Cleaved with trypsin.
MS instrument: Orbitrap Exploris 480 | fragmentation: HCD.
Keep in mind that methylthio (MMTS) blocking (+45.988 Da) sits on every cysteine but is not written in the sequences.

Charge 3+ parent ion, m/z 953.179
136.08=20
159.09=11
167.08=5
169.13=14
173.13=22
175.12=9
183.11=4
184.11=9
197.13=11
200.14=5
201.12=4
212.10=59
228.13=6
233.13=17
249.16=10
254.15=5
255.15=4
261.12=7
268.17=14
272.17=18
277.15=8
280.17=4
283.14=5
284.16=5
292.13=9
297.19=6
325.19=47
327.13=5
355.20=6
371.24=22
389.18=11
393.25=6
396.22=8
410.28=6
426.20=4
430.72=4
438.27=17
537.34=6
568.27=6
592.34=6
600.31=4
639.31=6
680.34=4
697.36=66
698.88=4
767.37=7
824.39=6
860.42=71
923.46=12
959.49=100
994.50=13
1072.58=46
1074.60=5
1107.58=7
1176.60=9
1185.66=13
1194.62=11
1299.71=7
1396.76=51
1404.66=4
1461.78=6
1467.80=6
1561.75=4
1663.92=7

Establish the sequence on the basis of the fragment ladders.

With m/z 953.179 and charge 3+, the precursor has a neutral mass of 2856.515 Da.

y series, reading in from the C-terminus, initial value water plus a proton (19.018):
y1 175.12: +156.10 = R
y2 272.17: +97.05 = P
y3 371.24: +99.07 = V
y5 600.31: +229.07 = a gap consistent with D + N
y6 697.36: +97.05 = P
y7 860.42: +163.06 = Y
y8 959.49: +99.07 = V
y9 1072.58: +113.09 = L/I
y10 1185.66: +113.08 = L/I
y11 1299.71: +114.05 = N
y12 1396.76: +97.05 = P
y13 1467.80: +71.04 = A
y15 1663.92: +196.12 = a gap consistent with P + V
Delta mass, final y ion to intact peptide (MH+): 1193.60 = residues left unassigned

Series: b; read from: N-terminus; start: a proton (1.007):
b2 277.15: +276.14 = a gap consistent with L/I + Y
b? 568.27: +291.12 = a gap consistent with Q + Y
b? 639.31: +71.04 = A
b? 767.37: +128.06 = Q
b? 824.39: +57.02 = G
b? 923.46: +99.07 = V
b? 994.50: +71.04 = A
b? 1107.58: +113.08 = L/I
b? 1194.62: +87.04 = S
b? 1461.78: +267.16 = residues left unassigned

From these steps alone: (276.14 Da)(291.12 Da)AQGVALS(196.12 Da)APNLLVYP(229.07 Da)VPR. L is written for L/I.

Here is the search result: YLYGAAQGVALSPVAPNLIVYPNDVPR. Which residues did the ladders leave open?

276.14 = YL (calculated 276.147)
291.12 = YGA (calculated 291.122)
196.12 = PV (calculated 196.121)
229.07 = ND (calculated 229.070)
Whole peptide: calculated 2856.517 Da, measured 2856.515.

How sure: almost certain, 99%
Peak identities: 136.08 (imm Y); 169.13 (int(PV-CO)); 173.13 (int(LS-CO)); 175.12 (y1); 183.11 (int(LS-H2O)); 184.11 (int(PN-CO)); 197.13 (int(PV)); 200.14 (int(NL-CO)); 201.12 (int(LS)); 212.10 (int(PN)); 228.13 (int(NL)); 233.13 (int(YP-CO)); 249.16 (a2); 255.15 (y2-NH3); 261.12 (int(YP)); 268.17 (int(PVA)); 272.17 (y2); 277.15 (b2); 283.14 (int(APN)); 284.16 (int(SPV)); 292.13 (int(YGA)); 325.19 (int(PNL)); 327.13 (int(PND)); 355.20 (int(SPVA)); 371.24 (y3); 396.22 (int(APNL)); 426.20 (int(PNDV)); 430.72 (y7(2+)); 438.27 (int(PNLI)); 537.34 (int(PNLIV)); 568.27 (b5); 592.34 (int(PVAPNL)); 600.31 (y5); 639.31 (b6); 680.34 (y6-NH3); 697.36 (y6); 698.88 (y12(2+)); 767.37 (b7); 824.39 (b8); 860.42 (y7); 923.46 (b9); 959.49 (y8); 994.50 (b10); 1072.58 (y9); 1107.58 (b11); 1176.60 (b12-H2O); 1185.66 (y10); 1194.62 (b12); 1299.71 (y11); 1396.76 (y12); 1461.78 (b15); 1467.80 (y13); 1663.92 (y15)